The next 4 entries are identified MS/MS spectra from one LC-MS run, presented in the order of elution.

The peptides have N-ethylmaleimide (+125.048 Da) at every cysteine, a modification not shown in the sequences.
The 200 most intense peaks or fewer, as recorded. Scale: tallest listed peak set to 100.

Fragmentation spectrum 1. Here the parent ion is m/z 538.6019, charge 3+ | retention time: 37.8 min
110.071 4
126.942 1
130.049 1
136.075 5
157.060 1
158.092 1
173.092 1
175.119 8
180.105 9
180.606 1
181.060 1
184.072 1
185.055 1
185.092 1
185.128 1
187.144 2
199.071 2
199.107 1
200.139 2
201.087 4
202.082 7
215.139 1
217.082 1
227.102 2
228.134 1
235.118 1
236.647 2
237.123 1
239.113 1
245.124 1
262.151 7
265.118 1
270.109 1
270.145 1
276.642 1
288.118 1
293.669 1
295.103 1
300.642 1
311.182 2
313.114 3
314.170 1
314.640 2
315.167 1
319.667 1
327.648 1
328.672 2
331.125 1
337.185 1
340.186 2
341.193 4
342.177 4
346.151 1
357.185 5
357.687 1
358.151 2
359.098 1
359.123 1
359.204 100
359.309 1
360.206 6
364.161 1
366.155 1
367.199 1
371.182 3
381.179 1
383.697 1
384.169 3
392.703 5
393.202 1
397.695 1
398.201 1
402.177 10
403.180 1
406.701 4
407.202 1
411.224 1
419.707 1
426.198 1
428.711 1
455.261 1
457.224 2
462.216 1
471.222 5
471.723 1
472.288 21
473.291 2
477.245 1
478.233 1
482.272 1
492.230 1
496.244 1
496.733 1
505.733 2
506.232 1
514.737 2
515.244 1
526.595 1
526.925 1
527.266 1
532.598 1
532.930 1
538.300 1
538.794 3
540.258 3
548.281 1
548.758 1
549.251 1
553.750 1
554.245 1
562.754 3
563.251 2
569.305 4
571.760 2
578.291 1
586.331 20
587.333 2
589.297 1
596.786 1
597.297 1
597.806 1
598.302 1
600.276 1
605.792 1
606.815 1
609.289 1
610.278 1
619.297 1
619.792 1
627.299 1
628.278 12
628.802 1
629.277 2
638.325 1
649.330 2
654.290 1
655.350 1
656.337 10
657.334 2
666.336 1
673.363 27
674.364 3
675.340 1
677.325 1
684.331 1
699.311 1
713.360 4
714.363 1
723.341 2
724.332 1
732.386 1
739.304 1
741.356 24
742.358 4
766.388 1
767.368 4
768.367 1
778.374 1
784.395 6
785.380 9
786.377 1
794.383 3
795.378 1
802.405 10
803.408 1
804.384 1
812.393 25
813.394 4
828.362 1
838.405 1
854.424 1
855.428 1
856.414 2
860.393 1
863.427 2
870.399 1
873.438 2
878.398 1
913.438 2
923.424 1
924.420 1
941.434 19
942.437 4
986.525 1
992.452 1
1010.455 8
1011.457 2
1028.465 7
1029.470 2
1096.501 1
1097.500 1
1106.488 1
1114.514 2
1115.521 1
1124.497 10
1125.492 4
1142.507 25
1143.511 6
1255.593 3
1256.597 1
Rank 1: YTHPELAESNLPSR [almost certain, 99%]
Modifications: none | Molecular formula: C70H108N20O24 | Theoretical neutral mass: 1612.7845 Da
Peak annotations:
- 175.119: y1
- 262.151: y2
- 359.204: y3
- 180.105: y3^2
- 472.288: y4
- 236.647: y4^2
- 586.331: y5
- 293.669: y5^2
- 673.363: y6
- 337.185: y6^2
- 802.405: y7
- 873.438: y8
- 986.525: y9
- 606.815: y11^2
- 675.340: y12^2
- 265.118: b2
- 402.177: b3
- 628.278: b5
- 314.640: b5^2
- 741.356: b6
- 371.182: b6^2
- 812.393: b7
- 406.701: b7^2
- 941.434: b8
- 471.222: b8^2
- 1028.465: b9
- 514.737: b9^2
- 1142.507: b10
- 571.760: b10^2
- 1255.593: b11
- 158.092: y1-NH3
- 245.124: y2-NH3
- 341.193: y3-H2O
- 342.177: y3-NH3
- 455.261: y4-NH3
- 228.134: y4-NH3^2
- 569.305: y5-NH3
- 655.350: y6-H2O
- 656.337: y6-NH3
- 328.672: y6-NH3^2
- 784.395: y7-H2O
- 785.380: y7-NH3
- 392.703: y7-H2O^2
- 856.414: y8-NH3
- 428.711: y8-NH3^2
- 597.806: y11-H2O^2
- 598.302: y11-NH3^2
- 666.336: y12-H2O^2
- 384.169: b3-H2O
- 723.341: b6-H2O
- 794.383: b7-H2O
- 397.695: b7-H2O^2
- 923.424: b8-H2O
- 462.216: b8-H2O^2
- 1010.455: b9-H2O
- 505.733: b9-H2O^2
- 1124.497: b10-H2O
- 562.754: b10-H2O^2
- 619.297: b11-H2O^2
- 237.123: a2
- 600.276: a5
- 713.360: a6
- 913.438: a8
- 1114.514: a10
- 532.598: p-H2O^3
- 173.092: AE-CO internal
- 184.072: SN-H2O internal
- 185.092: PS internal
- 185.128: LA internal
- 199.071: ES-H2O internal
- 199.107: PE-CO internal
- 201.087: AE internal
- 202.082: SN internal
- 217.082: ES internal
- 227.102: PE internal
- 235.118: HP internal
- 239.113: TH internal
- 270.109: AES-H2O internal
- 288.118: AES internal
- 313.114: ESN-H2O internal
- 314.170: ELA internal
- 315.167: SNL internal
- 331.125: ESN internal
- 340.186: PEL internal
- 346.151: HPE-H2O internal
- 364.161: HPE internal
- 411.224: PELA internal
- 477.245: HPEL internal
- 627.299: PELAES internal
- 110.071: immonium H
- 136.075: immonium Y
- 180.606: y3^2 M+1
- 360.206: y3 M+1
- 393.202: y7-H2O^2 M+1
- 398.201: b7-H2O^2 M+1
- 403.180: b3 M+1
- 407.202: b7^2 M+1
- 471.723: b8^2 M+1
- 473.291: y4 M+1
- 506.232: b9-H2O^2 M+1
- 515.244: b9^2 M+1
- 532.930: p-H2O^3 M+1
- 563.251: b10-H2O^2 M+1
- 587.333: y5 M+1
- 629.277: b5 M+1
- 657.334: y6-NH3 M+1
- 674.364: y6 M+1
- 714.363: a6 M+1
- 742.358: b6 M+1
- 786.377: y7-NH3 M+1
- 803.408: y7 M+1
- 813.394: b7 M+1
- 924.420: b8-H2O M+1
- 942.437: b8 M+1
- 1011.457: b9-H2O M+1
- 1029.470: b9 M+1
- 1115.521: a10 M+1
- 1125.492: b10-H2O M+1
- 1143.511: b10 M+1
- 1256.597: b11 M+1

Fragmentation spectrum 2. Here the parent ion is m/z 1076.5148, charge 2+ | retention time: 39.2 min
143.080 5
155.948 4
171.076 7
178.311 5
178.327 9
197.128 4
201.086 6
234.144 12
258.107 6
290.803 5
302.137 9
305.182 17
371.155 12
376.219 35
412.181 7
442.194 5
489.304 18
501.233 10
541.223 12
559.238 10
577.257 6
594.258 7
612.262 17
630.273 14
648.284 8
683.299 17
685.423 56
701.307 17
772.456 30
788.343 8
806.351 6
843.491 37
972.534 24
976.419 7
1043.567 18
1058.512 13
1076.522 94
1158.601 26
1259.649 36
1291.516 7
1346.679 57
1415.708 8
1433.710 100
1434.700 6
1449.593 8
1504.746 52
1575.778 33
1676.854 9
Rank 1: AETSSTAASSTDAEASPVIAASK [almost certain, 99%]
Modifications: none | Molecular formula: C87H146N24O39 | Theoretical neutral mass: 2151.0179 Da
Peak annotations:
- 234.144: y2
- 305.182: y3
- 376.219: y4
- 489.304: y5
- 685.423: y7
- 772.456: y8
- 843.491: y9
- 972.534: y10
- 1043.567: y11
- 1158.601: y12
- 1259.649: y13
- 1346.679: y14
- 1433.710: y15
- 1504.746: y16
- 1575.778: y17
- 201.086: b2
- 302.137: b3
- 648.284: b7
- 806.351: b9
- 1415.708: y15-H2O
- 371.155: b4-H2O
- 559.238: b6-H2O
- 630.273: b7-H2O
- 701.307: b8-H2O
- 788.343: b9-H2O
- 976.419: b11-H2O
- 1291.516: b14-H2O
- 1449.593: b16-H2O
- 1076.522: p^2
- 197.128: PV internal

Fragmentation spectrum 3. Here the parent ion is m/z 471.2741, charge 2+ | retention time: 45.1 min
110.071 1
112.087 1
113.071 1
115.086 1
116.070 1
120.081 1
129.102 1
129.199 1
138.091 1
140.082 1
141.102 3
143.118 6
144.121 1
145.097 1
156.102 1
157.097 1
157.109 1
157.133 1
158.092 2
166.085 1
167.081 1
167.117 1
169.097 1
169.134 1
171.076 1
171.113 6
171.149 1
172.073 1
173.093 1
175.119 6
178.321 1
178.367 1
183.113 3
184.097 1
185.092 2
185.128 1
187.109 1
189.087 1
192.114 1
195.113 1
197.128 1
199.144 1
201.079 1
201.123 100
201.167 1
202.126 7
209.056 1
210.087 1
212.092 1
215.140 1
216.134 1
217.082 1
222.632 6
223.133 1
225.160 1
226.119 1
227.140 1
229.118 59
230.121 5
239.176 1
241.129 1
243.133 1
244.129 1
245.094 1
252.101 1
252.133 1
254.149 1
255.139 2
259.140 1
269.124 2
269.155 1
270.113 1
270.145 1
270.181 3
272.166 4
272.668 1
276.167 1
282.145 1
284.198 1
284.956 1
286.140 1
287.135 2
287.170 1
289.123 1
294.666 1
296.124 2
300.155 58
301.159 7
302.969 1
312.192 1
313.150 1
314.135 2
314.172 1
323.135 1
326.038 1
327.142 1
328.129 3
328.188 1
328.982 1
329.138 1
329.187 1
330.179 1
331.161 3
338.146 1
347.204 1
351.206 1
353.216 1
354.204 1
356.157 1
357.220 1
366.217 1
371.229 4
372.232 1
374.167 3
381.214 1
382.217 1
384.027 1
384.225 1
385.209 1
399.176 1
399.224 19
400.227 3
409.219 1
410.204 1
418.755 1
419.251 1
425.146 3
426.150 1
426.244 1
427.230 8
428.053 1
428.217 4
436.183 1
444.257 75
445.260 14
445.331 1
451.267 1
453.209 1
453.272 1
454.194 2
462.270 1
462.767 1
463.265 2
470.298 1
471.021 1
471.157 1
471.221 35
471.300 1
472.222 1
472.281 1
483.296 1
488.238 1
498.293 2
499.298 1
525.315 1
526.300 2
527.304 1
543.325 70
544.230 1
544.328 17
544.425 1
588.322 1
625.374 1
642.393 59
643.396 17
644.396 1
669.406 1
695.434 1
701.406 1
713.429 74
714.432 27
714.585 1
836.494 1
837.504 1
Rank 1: DLAVVPATR [almost certain, 99%]
Modifications: none | Molecular formula: C41H72N12O13 | Theoretical neutral mass: 940.5342 Da
Peak annotations:
- 175.119: y1
- 276.167: y2
- 347.204: y3
- 444.257: y4
- 222.632: y4^2
- 543.325: y5
- 272.166: y5^2
- 642.393: y6
- 713.429: y7
- 357.220: y7^2
- 229.118: b2
- 300.155: b3
- 399.224: b4
- 498.293: b5
- 157.109: y1-H2O
- 158.092: y1-NH3
- 259.140: y2-NH3
- 330.179: y3-NH3
- 426.244: y4-H2O
- 427.230: y4-NH3
- 525.315: y5-H2O
- 526.300: y5-NH3
- 282.145: b3-H2O
- 381.214: b4-H2O
- 201.123: a2
- 371.229: a4
- 470.298: a5
- 462.270: p-H2O^2
- 141.102: PA-CO internal
- 143.118: AV-CO internal
- 145.097: AT-CO internal
- 157.133: LA-CO internal
- 169.097: PA internal
- 169.134: VP-CO internal
- 171.113: AV internal
- 171.149: VV-CO internal
- 173.093: AT internal
- 185.128: LA internal
- 197.128: VP internal
- 199.144: VV internal
- 252.133: PAT-H2O internal
- 270.145: PAT internal
- 270.181: AVV internal
- 284.198: LAV internal
- 112.087: immonium R-NH3
- 144.121: AV-CO internal M+1
- 202.126: a2 M+1
- 223.133: y4^2 M+1
- 230.121: b2 M+1
- 272.668: y5^2 M+1
- 301.159: b3 M+1
- 372.232: a4 M+1
- 382.217: b4-H2O M+1
- 400.227: b4 M+1
- 445.260: y4 M+1
- 499.298: b5 M+1
- 527.304: y5-NH3 M+1
- 544.328: y5 M+1
- 643.396: y6 M+1
- 644.396: y6 M+2
- 714.432: y7 M+1

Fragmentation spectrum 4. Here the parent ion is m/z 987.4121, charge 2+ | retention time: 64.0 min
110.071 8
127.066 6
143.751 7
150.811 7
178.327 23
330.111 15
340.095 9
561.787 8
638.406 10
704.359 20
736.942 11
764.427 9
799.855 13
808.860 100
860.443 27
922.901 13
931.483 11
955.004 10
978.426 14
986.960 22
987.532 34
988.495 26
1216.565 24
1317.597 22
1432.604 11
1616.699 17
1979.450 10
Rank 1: ECPSDTCGAGVFMAAHK [highly likely, 90%]
Modifications: only the fixed ones | Molecular formula: C83H124N22O28S3 | Theoretical neutral mass: 1972.8118 Da
Peak annotations:
- 704.359: y6
- 860.443: y8
- 931.483: y9
- 1216.565: y11
- 1317.597: y12
- 1616.699: y15
- 808.860: y15^2
- 922.901: y16^2
- 799.855: y15-H2O^2
- 340.095: b2-H2O
- 330.111: a2
- 978.426: p-H2O^2
- 110.071: immonium H

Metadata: Species in the dataset: Yarrowia lipolytica and Rhodotorula toruloides. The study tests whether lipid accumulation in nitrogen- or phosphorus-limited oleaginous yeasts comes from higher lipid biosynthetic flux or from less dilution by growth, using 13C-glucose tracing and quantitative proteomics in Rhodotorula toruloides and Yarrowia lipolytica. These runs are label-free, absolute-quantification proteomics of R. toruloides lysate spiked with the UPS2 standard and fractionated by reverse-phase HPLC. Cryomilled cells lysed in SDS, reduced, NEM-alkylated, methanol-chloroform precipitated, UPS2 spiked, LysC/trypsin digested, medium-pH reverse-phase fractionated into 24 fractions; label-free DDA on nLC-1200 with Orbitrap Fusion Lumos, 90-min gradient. Experimental condition: strain: IFO0880; material: cells; method: label-free data-dependent acquisition, Orbitrap Fusion Lumos. Proteins were proteolysed with trypsin. The fragments were produced by HCD.